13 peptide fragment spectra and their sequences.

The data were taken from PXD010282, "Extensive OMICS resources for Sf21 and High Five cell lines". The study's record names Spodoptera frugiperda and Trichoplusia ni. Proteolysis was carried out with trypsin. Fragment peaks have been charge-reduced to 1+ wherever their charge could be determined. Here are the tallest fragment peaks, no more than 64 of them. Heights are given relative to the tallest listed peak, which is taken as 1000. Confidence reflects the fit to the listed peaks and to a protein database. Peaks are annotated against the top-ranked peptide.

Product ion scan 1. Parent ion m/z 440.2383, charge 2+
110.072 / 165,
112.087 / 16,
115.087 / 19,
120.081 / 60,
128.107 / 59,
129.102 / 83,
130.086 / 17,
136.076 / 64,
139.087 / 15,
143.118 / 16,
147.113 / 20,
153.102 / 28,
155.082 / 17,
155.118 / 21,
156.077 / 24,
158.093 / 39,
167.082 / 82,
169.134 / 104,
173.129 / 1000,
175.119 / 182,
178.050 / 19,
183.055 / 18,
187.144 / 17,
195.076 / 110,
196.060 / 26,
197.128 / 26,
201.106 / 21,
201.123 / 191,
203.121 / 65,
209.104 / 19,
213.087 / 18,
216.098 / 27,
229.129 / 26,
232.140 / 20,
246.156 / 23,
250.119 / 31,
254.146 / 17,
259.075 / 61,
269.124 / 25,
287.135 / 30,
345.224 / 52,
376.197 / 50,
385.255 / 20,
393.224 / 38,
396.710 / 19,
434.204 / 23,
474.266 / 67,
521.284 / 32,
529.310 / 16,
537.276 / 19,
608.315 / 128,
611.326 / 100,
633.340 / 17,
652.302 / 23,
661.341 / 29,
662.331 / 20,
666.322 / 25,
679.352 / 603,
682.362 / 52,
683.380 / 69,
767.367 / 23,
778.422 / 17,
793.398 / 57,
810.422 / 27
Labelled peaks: 112.09 (immonium R-NH3), 120.08 (immonium F), 158.09 (y1-NH3), 173.13 (a2), 175.12 (y1), 201.12 (b2), 216.10 (internal-SQ), 229.13 (y2-NH3), 246.16 (y2), 269.12 (internal-ASQ-H2O), 287.14 (internal-ASQ), 376.20 (y3-NH3), 393.22 (y3), 434.20 (internal-ASQF), 521.28 (y4), 608.32 (y5), 661.34 (y6-H2O), 662.33 (y6-NH3), 679.35 (y6), 778.42 (y7)
Suggested sequence: TVASQFAR
Certainty: near certain, 99%

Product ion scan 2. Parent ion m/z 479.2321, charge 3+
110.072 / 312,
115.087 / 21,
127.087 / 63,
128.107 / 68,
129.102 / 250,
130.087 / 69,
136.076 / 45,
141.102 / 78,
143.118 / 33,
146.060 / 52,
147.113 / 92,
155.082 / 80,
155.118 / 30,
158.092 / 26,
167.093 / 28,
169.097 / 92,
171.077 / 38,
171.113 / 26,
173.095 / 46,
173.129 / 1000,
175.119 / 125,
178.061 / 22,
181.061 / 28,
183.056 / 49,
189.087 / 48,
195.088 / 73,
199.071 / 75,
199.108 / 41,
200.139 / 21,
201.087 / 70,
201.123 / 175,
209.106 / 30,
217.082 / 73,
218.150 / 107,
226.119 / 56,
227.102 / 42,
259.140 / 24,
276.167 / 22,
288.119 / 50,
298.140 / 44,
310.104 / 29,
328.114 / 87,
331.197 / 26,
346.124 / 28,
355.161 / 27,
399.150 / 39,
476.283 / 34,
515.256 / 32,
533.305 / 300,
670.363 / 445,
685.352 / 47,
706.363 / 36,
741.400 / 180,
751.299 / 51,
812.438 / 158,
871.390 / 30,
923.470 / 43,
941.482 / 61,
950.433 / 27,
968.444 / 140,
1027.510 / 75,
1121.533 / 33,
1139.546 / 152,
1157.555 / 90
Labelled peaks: 110.07 (immonium H), 129.10 (y1-H2O), 130.09 (y1-NH3), 143.12 (a2), 147.11 (y1), 167.09 (y3^2+), 171.11 (b2), 200.14 (y2-H2O), 201.12 (y2-NH3), 209.11 (y4-NH3^2+), 218.15 (y2), 871.39 (y8), 950.43 (y9-H2O), 968.44 (y9)
Suggested sequence: LGPAEPGQDHTDAK
Certainty: very likely, 90%

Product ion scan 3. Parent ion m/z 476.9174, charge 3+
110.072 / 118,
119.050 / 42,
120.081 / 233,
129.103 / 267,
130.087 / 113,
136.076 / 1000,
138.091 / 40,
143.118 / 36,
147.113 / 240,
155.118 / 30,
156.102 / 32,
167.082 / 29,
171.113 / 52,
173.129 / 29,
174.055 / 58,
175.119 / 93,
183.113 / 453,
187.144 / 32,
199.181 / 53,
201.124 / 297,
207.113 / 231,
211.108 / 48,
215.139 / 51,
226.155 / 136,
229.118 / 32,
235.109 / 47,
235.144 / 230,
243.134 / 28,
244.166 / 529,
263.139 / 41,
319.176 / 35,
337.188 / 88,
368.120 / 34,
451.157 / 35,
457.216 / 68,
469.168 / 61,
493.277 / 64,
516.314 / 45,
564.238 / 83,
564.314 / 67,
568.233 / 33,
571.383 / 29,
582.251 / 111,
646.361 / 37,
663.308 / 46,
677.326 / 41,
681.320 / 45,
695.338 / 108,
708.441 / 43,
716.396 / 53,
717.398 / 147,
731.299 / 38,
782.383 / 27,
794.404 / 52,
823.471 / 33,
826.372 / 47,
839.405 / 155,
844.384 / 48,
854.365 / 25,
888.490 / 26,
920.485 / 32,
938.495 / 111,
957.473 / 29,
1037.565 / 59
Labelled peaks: 110.07 (immonium H), 129.10 (y1-H2O), 130.09 (y1-NH3), 136.08 (immonium Y), 147.11 (y1), 187.14 (internal-TL-CO), 201.12 (a2), 211.11 (b2-H2O), 215.14 (internal-TL), 226.16 (y2-H2O), 229.12 (b2), 235.14 (internal-VY-CO), 244.17 (y2), 263.14 (internal-VY), 368.12 (internal-DDH), 469.17 (internal-DDHT), 571.38 (y5), 708.44 (y6), 823.47 (y7), 920.49 (y8-H2O), 938.50 (y8), 1037.57 (y9)
Suggested sequence: EVYVDDHTLIPK
Certainty: near certain, 99%

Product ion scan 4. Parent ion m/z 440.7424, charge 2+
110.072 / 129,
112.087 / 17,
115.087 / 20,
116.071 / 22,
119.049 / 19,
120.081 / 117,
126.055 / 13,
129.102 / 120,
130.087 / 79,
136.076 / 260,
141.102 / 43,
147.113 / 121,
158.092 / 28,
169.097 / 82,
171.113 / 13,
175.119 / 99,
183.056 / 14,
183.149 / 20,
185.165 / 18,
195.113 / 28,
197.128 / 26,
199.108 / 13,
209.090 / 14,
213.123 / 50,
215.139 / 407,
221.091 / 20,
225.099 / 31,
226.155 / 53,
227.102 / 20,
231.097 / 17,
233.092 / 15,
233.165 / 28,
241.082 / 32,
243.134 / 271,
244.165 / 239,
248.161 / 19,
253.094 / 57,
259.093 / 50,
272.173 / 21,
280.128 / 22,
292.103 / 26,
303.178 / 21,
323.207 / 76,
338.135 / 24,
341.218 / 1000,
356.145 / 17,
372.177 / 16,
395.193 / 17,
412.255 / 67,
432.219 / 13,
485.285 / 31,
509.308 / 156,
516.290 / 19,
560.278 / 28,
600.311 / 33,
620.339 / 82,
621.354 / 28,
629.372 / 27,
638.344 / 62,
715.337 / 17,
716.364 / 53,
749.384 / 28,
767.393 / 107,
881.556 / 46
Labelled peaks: 129.10 (y1-H2O), 130.09 (y1-NH3), 141.10 (internal-PA-CO), 147.11 (y1), 169.10 (internal-PA), 195.11 (internal-PP), 199.11 (internal-EP-CO), 209.09 (internal-EP-H2O), 215.14 (a2), 226.16 (y2-H2O), 227.10 (internal-EP), 231.10 (internal-EE-CO), 241.08 (internal-EE-H2O), 243.13 (b2), 244.17 (y2), 259.09 (internal-EE), 323.21 (y3-H2O), 338.14 (internal-EEP-H2O), 341.22 (y3), 356.15 (internal-EEP), 372.18 (b3), 395.19 (internal-EPAP), 412.26 (y4), 509.31 (y5), 620.34 (y6-H2O), 638.34 (y6), 716.36 (b7-H2O), 749.38 (y7-H2O), 767.39 (y7)
Suggested sequence: IEEPAPPK
Certainty: near certain, 99%

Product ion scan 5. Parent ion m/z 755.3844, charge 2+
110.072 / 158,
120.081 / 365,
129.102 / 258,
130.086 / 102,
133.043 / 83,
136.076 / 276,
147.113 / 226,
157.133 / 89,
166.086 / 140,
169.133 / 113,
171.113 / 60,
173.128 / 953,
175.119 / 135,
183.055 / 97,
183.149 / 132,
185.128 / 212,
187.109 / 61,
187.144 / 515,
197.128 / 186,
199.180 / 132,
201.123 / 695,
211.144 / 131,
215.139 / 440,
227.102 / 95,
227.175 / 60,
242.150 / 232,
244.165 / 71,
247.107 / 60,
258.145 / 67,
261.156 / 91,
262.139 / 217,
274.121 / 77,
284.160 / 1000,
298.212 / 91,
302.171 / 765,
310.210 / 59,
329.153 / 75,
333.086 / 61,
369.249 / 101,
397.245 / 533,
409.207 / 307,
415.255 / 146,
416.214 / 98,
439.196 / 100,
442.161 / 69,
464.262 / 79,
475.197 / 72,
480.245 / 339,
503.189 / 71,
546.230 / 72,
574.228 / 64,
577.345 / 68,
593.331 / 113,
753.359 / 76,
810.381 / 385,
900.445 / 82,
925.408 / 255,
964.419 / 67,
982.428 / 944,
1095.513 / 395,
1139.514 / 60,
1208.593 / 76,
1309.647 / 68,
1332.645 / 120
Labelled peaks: 120.08 (immonium F), 129.10 (y1-H2O), 130.09 (y1-NH3), 133.04 (immonium C(cam)), 147.11 (y1), 157.13 (internal-LA-CO), 171.11 (internal-LG), 173.13 (a2), 185.13 (internal-LA), 187.14 (internal-IT-CO), 197.13 (internal-IT-H2O), 199.18 (internal-LL-CO), 201.12 (b2), 215.14 (internal-IT), 227.18 (internal-LL), 262.14 (y2), 274.12 (internal-C[Carbamidomethyl]L), 284.16 (b3-H2O), 302.17 (b3), 333.09 (internal-DGC[Carbamidomethyl]), 397.25 (b4-H2O), 409.21 (y3), 415.26 (b4), 480.25 (y4), 593.33 (y5), 753.36 (y6), 810.38 (y7), 925.41 (y8), 964.42 (y9-H2O), 982.43 (y9), 1095.51 (y10), 1208.59 (y11), 1309.65 (y12)
Suggested sequence: SITLLGDGC[Carbamidomethyl]LAFDK
Certainty: near certain, 99%

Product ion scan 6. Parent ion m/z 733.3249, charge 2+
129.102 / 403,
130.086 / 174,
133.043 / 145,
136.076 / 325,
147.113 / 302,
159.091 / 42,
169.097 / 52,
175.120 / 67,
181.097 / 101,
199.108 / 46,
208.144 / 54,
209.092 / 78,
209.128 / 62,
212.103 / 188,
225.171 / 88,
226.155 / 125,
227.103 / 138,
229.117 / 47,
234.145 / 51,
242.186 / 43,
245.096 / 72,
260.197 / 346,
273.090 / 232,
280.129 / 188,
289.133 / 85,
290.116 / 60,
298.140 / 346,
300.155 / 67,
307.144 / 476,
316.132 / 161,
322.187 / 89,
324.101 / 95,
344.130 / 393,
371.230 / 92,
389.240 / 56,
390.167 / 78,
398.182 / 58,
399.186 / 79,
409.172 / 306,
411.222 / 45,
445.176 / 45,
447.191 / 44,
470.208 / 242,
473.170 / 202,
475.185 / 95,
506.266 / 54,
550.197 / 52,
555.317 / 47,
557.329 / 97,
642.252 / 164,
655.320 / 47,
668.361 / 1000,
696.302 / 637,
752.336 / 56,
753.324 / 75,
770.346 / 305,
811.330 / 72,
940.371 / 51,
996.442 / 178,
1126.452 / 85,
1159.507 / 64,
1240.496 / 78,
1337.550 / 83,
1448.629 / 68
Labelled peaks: 129.10 (y1-H2O), 130.09 (y1-NH3), 133.04 (immonium C(cam)), 136.08 (immonium Y), 147.11 (y1), 159.09 (immonium W), 208.14 (b2-H2O), 209.13 (b2-NH3), 226.16 (b2), 289.13 (y2-H2O), 290.12 (y2-NH3), 307.14 (y2), 322.19 (b3-H2O), 390.17 (internal-PEY), 398.18 (internal-PNW), 470.21 (y3), 550.20 (internal-PEYC[Carbamidomethyl]), 642.25 (internal-PNWED), 655.32 (b5), 696.30 (y5), 752.34 (b6-H2O), 753.32 (b6-NH3), 770.35 (b6), 811.33 (y6), 940.37 (y7), 996.44 (b8), 1126.45 (y8), 1159.51 (b9), 1240.50 (y9), 1337.55 (y10)
Suggested sequence: KPNWEDPEYC[Carbamidomethyl]K
Certainty: near certain, 99%

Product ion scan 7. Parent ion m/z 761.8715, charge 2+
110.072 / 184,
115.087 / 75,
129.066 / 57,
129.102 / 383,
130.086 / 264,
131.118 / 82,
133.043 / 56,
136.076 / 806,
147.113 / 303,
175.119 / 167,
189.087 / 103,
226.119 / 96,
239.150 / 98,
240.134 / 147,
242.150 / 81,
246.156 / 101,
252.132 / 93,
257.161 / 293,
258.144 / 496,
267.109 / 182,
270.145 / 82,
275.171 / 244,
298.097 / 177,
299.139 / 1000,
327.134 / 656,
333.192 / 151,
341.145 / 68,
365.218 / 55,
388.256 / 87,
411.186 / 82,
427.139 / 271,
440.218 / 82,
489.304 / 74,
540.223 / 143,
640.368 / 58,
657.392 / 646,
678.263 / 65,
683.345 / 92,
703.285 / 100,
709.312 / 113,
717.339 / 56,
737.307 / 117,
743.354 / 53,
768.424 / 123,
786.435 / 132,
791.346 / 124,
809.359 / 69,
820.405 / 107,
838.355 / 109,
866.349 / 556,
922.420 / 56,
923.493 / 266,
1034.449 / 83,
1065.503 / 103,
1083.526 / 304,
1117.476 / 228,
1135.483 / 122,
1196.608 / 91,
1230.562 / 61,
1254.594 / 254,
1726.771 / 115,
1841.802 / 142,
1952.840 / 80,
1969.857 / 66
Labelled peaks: 110.07 (immonium H), 129.10 (y1-H2O), 130.09 (y1-NH3), 133.04 (immonium C(cam)), 136.08 (immonium Y), 147.11 (y1), 242.15 (internal-IQ), 252.13 (internal-PAT-H2O), 257.16 (y2-H2O), 258.14 (y2-NH3), 267.11 (internal-HE), 270.15 (internal-PAT), 275.17 (y2), 298.10 (internal-C[Carbamidomethyl]H), 299.14 (a2), 327.13 (b2), 388.26 (y3), 427.14 (internal-C[Carbamidomethyl]HE), 440.22 (b3), 489.30 (y4), 540.22 (internal-IC[Carbamidomethyl]HE), 640.37 (y6-NH3), 657.39 (y6), 709.31 (a5), 737.31 (b5), 768.42 (y7-H2O), 786.44 (y7), 838.36 (a6), 866.35 (b6), 923.49 (y8), 1034.45 (b8), 1083.53 (y9), 1117.48 (b9-H2O), 1135.48 (b9), 1196.61 (y10), 1230.56 (b10-H2O)
Suggested sequence: YYIC[Carbamidomethyl]HEPATIQK
Certainty: near certain, 99%

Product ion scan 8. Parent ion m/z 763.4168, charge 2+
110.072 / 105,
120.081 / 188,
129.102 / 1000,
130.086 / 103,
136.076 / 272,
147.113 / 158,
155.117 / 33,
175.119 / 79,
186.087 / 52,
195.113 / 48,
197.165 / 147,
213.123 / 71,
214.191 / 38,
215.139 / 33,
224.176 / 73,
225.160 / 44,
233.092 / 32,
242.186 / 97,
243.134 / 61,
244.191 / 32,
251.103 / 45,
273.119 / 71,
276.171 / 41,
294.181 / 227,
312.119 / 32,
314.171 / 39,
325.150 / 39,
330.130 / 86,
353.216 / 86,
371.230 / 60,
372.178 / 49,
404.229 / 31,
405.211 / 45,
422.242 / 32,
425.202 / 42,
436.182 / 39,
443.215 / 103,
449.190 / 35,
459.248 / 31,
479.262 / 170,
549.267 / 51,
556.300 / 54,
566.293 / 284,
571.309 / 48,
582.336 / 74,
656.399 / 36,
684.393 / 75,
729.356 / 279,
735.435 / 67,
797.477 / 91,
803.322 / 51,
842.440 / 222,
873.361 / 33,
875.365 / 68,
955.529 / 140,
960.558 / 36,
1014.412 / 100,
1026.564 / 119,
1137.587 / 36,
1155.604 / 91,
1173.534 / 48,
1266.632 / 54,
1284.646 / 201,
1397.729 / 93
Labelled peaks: 120.08 (immonium F), 129.10 (y1-H2O), 130.09 (y1-NH3), 136.08 (immonium Y), 147.11 (y1), 186.09 (internal-GQ), 214.19 (a2), 215.14 (internal-LE-CO), 224.18 (b2-H2O), 225.16 (b2-NH3), 233.09 (internal-YS-H2O), 242.19 (b2), 243.13 (internal-LE), 251.10 (internal-YS), 273.12 (internal-SGQ), 276.17 (y2-H2O), 294.18 (y2), 312.12 (internal-EEA-H2O), 314.17 (internal-EAL), 330.13 (internal-EEA), 353.22 (b3-H2O), 371.23 (b3), 372.18 (internal-LEE), 404.23 (y3-H2O), 405.21 (y3-NH3), 422.24 (y3), 436.18 (internal-YSGQ), 443.22 (internal-LEEA), 479.26 (y4), 549.27 (y5-NH3), 566.29 (y5), 571.31 (b5), 656.40 (a6), 684.39 (b6), 729.36 (y6), 797.48 (b7), 842.44 (y7), 955.53 (y8), 1026.56 (y9), 1137.59 (y10-H2O), 1155.60 (y10), 1266.63 (y11-H2O), 1284.65 (y11), 1397.73 (y12)
Suggested sequence: KLEEALLYSGQFK
Certainty: near certain, 99%

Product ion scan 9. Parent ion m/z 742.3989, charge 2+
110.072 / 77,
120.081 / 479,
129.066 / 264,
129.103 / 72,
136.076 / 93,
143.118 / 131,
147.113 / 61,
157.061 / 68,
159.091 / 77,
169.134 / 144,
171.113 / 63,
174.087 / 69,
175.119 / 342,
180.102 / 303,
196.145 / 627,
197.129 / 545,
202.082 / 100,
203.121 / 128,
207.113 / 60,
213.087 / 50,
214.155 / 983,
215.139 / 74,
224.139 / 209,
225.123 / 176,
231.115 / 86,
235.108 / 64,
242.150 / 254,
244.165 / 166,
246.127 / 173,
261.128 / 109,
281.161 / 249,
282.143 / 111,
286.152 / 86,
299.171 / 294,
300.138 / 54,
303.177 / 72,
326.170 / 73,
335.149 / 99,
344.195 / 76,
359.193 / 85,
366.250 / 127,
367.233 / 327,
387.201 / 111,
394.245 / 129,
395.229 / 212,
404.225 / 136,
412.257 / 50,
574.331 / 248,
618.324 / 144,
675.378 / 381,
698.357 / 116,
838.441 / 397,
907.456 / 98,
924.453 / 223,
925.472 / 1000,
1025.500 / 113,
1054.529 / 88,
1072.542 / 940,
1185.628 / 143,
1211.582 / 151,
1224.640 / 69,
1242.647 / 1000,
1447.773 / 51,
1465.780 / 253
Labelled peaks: 120.08 (immonium F), 136.08 (immonium Y), 143.12 (internal-IG-CO), 171.11 (internal-IG), 175.12 (y1), 197.13 (internal-LT-H2O), 207.11 (internal-FS-CO), 214.16 (a2), 215.14 (internal-LT), 224.14 (b2-H2O), 225.12 (b2-NH3), 235.11 (internal-FS), 242.15 (b2), 281.16 (b3-H2O), 282.14 (b3-NH3), 286.15 (y2-NH3), 299.17 (b3), 303.18 (y2), 387.20 (y3-NH3), 394.25 (b4-H2O), 395.23 (b4-NH3), 404.23 (y3), 412.26 (b4), 574.33 (y5), 675.38 (y6), 838.44 (y7), 907.46 (y8-H2O), 925.47 (y8), 1054.53 (y9-H2O), 1072.54 (y9), 1185.63 (y10), 1224.64 (y11-H2O), 1242.65 (y11)
Suggested sequence: QIGLFSYTGLTQR
Certainty: near certain, 99%

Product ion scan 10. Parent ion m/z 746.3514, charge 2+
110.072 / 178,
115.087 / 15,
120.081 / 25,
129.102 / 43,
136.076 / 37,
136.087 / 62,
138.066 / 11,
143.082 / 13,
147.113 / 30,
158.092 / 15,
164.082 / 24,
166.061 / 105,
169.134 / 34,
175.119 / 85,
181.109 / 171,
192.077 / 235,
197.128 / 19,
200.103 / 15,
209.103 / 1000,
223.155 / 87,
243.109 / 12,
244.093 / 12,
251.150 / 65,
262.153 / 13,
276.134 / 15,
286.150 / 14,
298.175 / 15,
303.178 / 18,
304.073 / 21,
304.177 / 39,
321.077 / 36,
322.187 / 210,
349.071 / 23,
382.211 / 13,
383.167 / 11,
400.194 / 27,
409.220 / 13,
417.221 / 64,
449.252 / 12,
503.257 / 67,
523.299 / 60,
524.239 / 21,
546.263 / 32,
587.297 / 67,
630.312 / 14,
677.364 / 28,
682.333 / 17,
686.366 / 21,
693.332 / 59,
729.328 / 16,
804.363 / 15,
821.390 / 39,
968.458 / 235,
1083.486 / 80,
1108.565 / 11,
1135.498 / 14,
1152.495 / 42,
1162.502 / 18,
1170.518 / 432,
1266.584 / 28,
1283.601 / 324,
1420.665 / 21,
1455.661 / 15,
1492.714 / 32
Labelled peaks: 110.07 (immonium H), 120.08 (immonium F), 158.09 (y1-NH3), 175.12 (y1), 181.11 (a2), 209.10 (b2), 223.16 (internal-HI-CO), 243.11 (internal-NQ), 244.09 (internal-EN), 251.15 (internal-HI), 276.13 (internal-FQ), 286.15 (y2-NH3), 303.18 (y2), 304.18 (b3-H2O), 322.19 (b3), 400.19 (b7^2+), 409.22 (b4), 417.22 (y3), 546.26 (y4), 693.33 (y5), 804.36 (y6-NH3), 821.39 (y6), 968.46 (y7), 1083.49 (y8), 1170.52 (y9), 1266.58 (y10-NH3), 1283.60 (y10), 1420.67 (y11)
Suggested sequence: AHISDFQFENQR
Certainty: near certain, 99%

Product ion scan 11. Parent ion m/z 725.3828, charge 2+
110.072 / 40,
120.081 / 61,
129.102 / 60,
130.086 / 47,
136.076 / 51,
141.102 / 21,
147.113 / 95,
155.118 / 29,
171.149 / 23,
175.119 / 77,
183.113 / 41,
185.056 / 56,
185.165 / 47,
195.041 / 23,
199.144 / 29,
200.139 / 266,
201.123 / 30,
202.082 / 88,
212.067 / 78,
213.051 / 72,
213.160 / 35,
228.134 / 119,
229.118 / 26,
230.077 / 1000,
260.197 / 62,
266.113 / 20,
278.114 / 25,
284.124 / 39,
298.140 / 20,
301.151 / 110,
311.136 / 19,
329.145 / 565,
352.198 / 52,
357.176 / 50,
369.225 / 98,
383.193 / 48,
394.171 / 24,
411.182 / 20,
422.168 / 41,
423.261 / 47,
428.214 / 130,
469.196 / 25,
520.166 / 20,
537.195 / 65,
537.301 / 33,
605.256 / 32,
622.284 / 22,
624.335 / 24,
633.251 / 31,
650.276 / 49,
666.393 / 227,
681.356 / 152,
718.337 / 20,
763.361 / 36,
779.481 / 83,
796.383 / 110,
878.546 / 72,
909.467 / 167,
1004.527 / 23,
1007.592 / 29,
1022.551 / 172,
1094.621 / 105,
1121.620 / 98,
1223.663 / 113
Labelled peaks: 129.10 (y1-H2O), 130.09 (y1-NH3), 136.08 (immonium Y), 147.11 (y1), 171.15 (internal-VV-CO), 185.17 (internal-VI-CO), 199.14 (internal-VV), 201.12 (internal-LD-CO), 202.08 (a2), 212.07 (b2-H2O), 213.05 (b2-NH3), 213.16 (internal-VI), 229.12 (internal-LD), 230.08 (b2), 260.20 (y2), 278.11 (internal-NY), 301.15 (a3), 311.14 (b3-H2O), 329.15 (b3), 422.17 (internal-GSNY), 423.26 (y3), 428.21 (b4), 537.30 (y4), 624.34 (y5), 681.36 (y6), 796.38 (y7), 909.47 (y8), 1022.55 (y9), 1121.62 (y10)
Suggested sequence: DNVVILDGSNYIK
Certainty: near certain, 99%

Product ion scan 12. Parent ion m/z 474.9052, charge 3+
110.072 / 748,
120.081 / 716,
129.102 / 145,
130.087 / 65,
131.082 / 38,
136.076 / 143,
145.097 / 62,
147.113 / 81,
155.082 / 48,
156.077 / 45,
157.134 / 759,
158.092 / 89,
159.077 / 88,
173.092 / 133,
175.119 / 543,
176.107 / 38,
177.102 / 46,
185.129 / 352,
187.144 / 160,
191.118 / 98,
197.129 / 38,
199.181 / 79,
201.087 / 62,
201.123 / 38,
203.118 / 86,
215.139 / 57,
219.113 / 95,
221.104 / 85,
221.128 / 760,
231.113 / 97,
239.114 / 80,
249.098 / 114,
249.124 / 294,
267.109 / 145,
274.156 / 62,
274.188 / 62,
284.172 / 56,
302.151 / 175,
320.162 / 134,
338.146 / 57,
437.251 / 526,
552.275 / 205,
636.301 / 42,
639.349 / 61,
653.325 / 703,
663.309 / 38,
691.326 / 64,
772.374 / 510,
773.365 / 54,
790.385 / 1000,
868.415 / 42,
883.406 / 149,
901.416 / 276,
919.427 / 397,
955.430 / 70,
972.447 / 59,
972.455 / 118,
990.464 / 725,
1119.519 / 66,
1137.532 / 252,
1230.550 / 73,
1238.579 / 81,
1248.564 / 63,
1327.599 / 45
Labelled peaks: 110.07 (immonium H), 120.08 (immonium F), 136.08 (immonium Y), 145.10 (internal-AT-CO), 155.08 (internal-AT-H2O), 157.13 (a2), 158.09 (y1-NH3), 173.09 (internal-AT), 175.12 (y1), 185.13 (b2), 191.12 (internal-FA-CO), 201.09 (internal-AE), 219.11 (internal-FA), 221.10 (internal-HT-H2O), 221.13 (internal-TF-CO), 231.11 (internal-TF-H2O), 239.11 (internal-HT), 249.10 (internal-EH-H2O), 249.12 (internal-TF), 267.11 (internal-EH), 274.19 (y2), 302.15 (internal-ATF-H2O), 320.16 (internal-ATF), 338.15 (internal-AEH), 437.25 (y3), 552.28 (y4), 636.30 (y5-NH3), 653.33 (y5), 772.37 (y6-H2O), 773.37 (y6-NH3), 790.39 (y6), 901.42 (y7-H2O), 919.43 (y7), 972.46 (y8-H2O), 990.46 (y8), 1119.52 (y9-H2O), 1137.53 (y9), 1238.58 (y10)
Suggested sequence: LATFAEHTDYVR
Certainty: near certain, 99%

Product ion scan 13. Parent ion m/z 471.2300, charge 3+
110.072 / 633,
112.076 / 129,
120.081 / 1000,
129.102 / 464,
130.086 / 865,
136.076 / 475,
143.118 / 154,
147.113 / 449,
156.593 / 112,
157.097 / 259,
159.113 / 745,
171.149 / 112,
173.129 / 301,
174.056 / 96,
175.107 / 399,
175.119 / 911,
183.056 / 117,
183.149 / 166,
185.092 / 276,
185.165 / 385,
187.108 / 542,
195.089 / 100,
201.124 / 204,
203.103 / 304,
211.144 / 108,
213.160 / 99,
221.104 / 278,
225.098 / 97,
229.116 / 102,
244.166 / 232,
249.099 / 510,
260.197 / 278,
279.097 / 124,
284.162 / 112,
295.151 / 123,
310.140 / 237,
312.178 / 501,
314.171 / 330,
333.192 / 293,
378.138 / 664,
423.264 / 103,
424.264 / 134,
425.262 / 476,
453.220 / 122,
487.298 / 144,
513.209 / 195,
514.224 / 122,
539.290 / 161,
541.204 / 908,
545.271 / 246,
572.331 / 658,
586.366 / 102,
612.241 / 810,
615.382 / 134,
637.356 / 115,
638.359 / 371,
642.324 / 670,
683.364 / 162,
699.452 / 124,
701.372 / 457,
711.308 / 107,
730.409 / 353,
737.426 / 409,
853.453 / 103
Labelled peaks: 110.07 (immonium H), 120.08 (immonium F), 136.08 (immonium Y), 156.59 (y2^2+), 175.12 (y1), 201.12 (internal-VE-CO), 221.10 (a2), 229.12 (internal-VE), 249.10 (b2), 295.15 (y2-NH3), 312.18 (y2), 378.14 (b3), 425.26 (y3), 513.21 (a4), 541.20 (b4), 572.33 (y4), 612.24 (b5), 683.36 (y5-H2O), 701.37 (y5), 711.31 (b6)
Suggested sequence: [Gln->pyro-Glu]-QHEYAVEFLHR
Certainty: near certain, 99%